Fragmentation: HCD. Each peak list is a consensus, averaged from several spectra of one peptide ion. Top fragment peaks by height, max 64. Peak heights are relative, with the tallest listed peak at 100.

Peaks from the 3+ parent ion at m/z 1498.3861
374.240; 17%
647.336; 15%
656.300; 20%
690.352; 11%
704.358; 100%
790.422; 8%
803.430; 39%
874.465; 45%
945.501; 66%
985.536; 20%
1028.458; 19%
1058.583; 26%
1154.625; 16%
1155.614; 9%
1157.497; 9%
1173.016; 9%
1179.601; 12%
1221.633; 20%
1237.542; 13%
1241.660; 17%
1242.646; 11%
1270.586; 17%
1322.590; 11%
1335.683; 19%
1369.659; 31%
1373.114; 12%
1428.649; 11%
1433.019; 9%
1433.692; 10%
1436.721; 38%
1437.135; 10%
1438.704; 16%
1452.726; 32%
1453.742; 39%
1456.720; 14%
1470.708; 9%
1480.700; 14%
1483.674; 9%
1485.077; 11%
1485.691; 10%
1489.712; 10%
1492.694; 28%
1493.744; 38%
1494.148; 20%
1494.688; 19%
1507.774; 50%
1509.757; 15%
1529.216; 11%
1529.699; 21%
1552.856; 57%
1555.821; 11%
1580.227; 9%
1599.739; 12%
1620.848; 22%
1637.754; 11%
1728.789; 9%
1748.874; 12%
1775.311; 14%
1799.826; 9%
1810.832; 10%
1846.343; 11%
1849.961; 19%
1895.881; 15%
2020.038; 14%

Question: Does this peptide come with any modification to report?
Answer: None to report.

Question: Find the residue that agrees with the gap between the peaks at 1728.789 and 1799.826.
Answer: Peak-to-peak difference 71.037; matches alanine (A), residue mass 71.037.

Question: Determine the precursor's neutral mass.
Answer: Taking the proton mass 1.00728 off the m/z and then multiplying by 3 gives 4492.136 Da.

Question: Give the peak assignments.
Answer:
  374.24 y3
  647.34 y6
  656.30 b6
  704.36 y7
  803.43 y8
  874.47 y9
  945.50 y10
  1028.46 b9
  1058.58 y11
  1157.50 b10
  1173.02 b21²⁺
  1221.63 y12
  1237.54 b22²⁺
  1270.59 b11
  1322.59 b24²⁺
  1335.68 y13
  1369.66 b12
  1373.11 b25²⁺
  1428.65 b26-NH3²⁺
  1436.72 y14
  1437.14 b26²⁺
  1438.70 y28-H2O²⁺
  1470.71 b13
  1492.69 p-NH3³⁺
  1507.77 y15
  1529.22 b28²⁺
  1529.70 b28²⁺ M+1
  1599.74 b14
  1620.85 y16
  1728.79 b15
  1799.83 b16
  1846.34 y35-H2O²⁺
  1849.96 y18
  1895.88 b17-H2O
  2020.04 y20

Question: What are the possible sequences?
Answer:
#1 TPGREDKEDEIVTEEANSNTEEGLTQLATNYIAAVGGTDNLK (0.99)